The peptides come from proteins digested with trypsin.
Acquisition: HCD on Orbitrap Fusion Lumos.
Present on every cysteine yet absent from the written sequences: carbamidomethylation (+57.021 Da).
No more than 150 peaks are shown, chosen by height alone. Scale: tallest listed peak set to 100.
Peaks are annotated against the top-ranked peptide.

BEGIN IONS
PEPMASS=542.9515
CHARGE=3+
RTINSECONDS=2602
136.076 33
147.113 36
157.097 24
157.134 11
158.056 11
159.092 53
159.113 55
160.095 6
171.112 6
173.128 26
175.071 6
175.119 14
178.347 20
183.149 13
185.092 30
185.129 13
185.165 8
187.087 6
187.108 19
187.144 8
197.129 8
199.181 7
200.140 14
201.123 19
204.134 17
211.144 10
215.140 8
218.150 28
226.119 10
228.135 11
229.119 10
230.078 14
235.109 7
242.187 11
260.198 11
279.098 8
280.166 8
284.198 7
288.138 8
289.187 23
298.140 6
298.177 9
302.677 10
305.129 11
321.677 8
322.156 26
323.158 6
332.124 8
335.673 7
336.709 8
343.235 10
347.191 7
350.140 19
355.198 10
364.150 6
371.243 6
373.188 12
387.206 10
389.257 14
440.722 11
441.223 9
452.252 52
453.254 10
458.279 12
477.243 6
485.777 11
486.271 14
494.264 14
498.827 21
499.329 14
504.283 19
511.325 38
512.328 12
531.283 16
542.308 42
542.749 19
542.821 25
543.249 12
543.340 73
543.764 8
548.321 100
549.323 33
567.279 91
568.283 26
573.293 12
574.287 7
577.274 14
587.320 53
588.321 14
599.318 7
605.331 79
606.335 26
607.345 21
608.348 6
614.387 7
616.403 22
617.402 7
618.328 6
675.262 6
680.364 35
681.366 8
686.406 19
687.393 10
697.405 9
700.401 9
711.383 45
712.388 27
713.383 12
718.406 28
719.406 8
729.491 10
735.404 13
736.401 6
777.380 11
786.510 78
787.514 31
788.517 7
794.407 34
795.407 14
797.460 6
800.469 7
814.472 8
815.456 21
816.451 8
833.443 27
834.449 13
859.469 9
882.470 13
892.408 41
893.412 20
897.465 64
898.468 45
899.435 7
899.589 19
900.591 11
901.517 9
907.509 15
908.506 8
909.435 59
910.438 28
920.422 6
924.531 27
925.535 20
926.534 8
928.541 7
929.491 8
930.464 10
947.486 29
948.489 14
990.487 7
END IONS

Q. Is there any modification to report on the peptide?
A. Nope.

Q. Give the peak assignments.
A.
147.11: y1+
218.15: y2+
289.19: y3+
452.25: y4+
567.28: y5+
680.36: y6+
794.41: y7+
909.44: y8+
242.19: b2+
389.26: b3+
504.28: b4+
605.33: b5+
833.44: b7+
947.49: b8+
200.14: y2-H2O+
201.12: y2-NH3+
777.38: y7-NH3+
892.41: y8-NH3+
371.24: b3-H2O+
486.27: b4-H2O+
587.32: b5-H2O+
700.40: b6-H2O+
930.46: b8-NH3+
364.15: internal FDT
136.08: imm Y
453.25: y4+ isotope
568.28: y5+ isotope
588.32: b5-H2O+ isotope
606.34: b5+ isotope
681.37: y6+ isotope
795.41: y7+ isotope
834.45: b7+ isotope
893.41: y8-NH3+ isotope
910.44: y8+ isotope
948.49: b8+ isotope

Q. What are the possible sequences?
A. KLFDTIDNLDYAAK [secure, 99%]